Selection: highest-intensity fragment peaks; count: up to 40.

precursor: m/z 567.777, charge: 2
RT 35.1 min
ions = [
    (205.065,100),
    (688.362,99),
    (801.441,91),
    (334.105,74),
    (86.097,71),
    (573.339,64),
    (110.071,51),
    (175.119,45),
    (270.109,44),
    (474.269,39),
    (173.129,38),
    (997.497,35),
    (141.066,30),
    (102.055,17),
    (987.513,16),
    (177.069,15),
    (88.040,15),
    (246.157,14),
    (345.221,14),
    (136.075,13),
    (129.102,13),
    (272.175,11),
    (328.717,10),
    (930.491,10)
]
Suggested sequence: M[Oxidation]GELDVEVAR - near certain
Modifications: oxidation on M1
Chemical formula: C46H79N13O18S
Calculated monoisotopic mass: 1133.5387 Da
Share of listed intensity explained: 82%
Bond coverage: 9 of 9
Observed mass: 1133.539 Da
Order not fixed by the main ion series: none
Peak identities: 205.07 (b2+), 688.36 (y6+), 801.44 (y7+), 334.11 (b3+), 86.10 (immonium L/I), 573.34 (y5+), 175.12 (y1+), 270.11 (b3-CH4SO+), 474.27 (y4+), 141.07 (b2-CH4SO+), 102.06 (immonium E), 987.51 (y9+), 177.07 (a2+), 88.04 (immonium D), 246.16 (y2+), 345.22 (y3+), 930.49 (y8+)

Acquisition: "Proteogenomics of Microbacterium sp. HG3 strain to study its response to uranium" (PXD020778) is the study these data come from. Derived from Microbacterium sp. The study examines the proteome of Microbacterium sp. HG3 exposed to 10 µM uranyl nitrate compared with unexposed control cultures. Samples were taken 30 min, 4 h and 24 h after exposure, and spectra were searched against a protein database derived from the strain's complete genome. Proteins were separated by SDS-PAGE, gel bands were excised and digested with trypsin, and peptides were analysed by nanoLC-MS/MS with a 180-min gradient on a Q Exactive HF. Proteolysis was carried out with trypsin. The peptides were measured on Q Exactive HF.